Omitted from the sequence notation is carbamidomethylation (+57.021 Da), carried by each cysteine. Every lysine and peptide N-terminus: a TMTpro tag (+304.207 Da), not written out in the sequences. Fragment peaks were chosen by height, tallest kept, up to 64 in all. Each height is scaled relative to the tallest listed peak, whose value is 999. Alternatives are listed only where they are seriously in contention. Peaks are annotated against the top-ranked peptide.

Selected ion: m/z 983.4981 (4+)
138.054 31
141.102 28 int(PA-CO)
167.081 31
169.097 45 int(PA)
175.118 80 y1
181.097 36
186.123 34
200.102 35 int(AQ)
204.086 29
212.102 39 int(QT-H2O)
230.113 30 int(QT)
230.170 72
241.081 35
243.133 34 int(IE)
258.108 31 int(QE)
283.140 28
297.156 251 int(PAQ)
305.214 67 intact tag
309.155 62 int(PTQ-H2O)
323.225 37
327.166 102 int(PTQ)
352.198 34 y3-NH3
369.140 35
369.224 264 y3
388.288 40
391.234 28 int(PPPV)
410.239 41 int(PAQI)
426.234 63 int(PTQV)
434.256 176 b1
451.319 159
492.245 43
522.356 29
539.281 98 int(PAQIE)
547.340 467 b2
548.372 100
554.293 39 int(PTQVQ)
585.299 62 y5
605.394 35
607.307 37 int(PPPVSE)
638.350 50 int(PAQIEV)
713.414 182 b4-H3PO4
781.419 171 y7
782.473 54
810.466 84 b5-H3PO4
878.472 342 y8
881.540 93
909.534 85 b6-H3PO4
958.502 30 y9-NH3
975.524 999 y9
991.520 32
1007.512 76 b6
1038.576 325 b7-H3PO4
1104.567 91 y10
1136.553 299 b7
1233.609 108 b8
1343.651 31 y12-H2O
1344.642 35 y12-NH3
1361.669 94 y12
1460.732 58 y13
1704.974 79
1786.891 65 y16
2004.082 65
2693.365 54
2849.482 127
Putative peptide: ELPS[Phospho]PVEPAQIEVAQTAPTQVQEEPPPVSEPPR
Reliability: 0.99
PTMs: phosphorylation on S4 | Molecular formula: C164[13C]7H274N41[15N]2O60P | Mass error: +0.2 ppm | Share of listed intensity explained: 80% | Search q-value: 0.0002 | Observed mass: 3929.963 Da | Residues whose order the peaks leave open: P3-V6, A9-A17, P18-Q20, Q22-E23, P27-V28, S29-E30

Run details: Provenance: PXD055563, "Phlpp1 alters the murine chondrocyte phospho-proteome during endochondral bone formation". The sample was obtained from Mus musculus. Cell lysis in SDS/TEAB, S-trap trypsin digestion, TMTpro labelling, basic pH fractionation into 12 concatenated fractions; part analysed as total proteome, rest Fe-NTA phosphopeptide enriched; nanoLC C18 120 min gradient, Orbitrap Eclipse DDA. Recorded for this sample: material: chondrocytes; extract: phosphopeptide enriched (Fe-NTA); fraction: 08. Digestion: trypsin.